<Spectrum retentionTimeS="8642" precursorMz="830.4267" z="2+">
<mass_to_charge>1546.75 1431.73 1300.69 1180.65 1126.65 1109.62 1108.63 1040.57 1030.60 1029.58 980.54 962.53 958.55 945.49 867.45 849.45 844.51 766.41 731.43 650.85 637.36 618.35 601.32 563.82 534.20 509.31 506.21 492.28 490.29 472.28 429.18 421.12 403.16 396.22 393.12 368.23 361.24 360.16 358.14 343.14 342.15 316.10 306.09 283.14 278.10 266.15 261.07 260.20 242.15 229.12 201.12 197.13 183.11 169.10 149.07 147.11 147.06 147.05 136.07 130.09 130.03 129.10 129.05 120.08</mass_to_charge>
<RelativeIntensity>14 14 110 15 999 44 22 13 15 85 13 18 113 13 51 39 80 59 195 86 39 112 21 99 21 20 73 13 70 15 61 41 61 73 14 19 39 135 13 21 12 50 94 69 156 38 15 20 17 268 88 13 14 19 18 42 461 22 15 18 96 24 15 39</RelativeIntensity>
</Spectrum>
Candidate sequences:
1) IDMC[Propionamide]PANILQETLK (fairly high)
PTMs: propionamide on C4
Elemental formula: C71H122N18O23S2
Monoisotopic mass: 1658.8372 Da
Matched intensity: 74%
Bonds covered: 13 of 13
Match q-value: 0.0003
From protein: GTP-binding protein 1 (Gtpbp1, O08582)
Protein positions: 310-323
Observed mass: 1658.839 Da
Marked peaks: y10 = 1126.65 | b2 = 229.12 | y6 = 731.43 | internal-MC[Propionamide]-CO = 278.10 | b3 = 360.16 | y8 = 958.55 | y5 = 618.35 | y11 = 1300.69 | y10^2 = 563.82 | internal-MC[Propionamide] = 306.09 | a2 = 201.12 | y11^2 = 650.85 | y9 = 1029.58 | y7 = 844.51 | internal-PANI = 396.22 | a4 = 506.21 | y4 = 490.29 | internal-PAN = 283.14 | y10-NH3 = 1109.62 | y1 = 147.11 | internal-DMC[Propionamide] = 421.12 | y3 = 361.24 | internal-PANILQ = 637.36 | y1-H2O = 129.10 | y10-H2O = 1108.63 | b4 = 534.20 | internal-C[Propionamide]PA = 343.14 | y5-NH3 = 601.32 | internal-PANIL = 509.31 | y2 = 260.20 | internal-PA = 169.10 | y1-NH3 = 130.09 | internal-LQ = 242.15 | y4-H2O = 472.28 | y12 = 1431.73 | y13 = 1546.75 | b3-H2O = 342.15

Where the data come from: Sample species: Mus musculus. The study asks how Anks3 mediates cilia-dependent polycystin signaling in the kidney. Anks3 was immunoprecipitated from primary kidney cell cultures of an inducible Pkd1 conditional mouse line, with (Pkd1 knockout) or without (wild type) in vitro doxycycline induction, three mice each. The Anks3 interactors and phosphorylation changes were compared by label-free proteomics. Sample details: strain: Pkd1 flox/flox; Pax8rtTA; TetOCre; material: primary kidney cell culture; extract: anti-Anks3 immunoprecipitate, 75 kDa gel band. The digest was prepared with trypsin. Source instrument: Q Exactive Plus.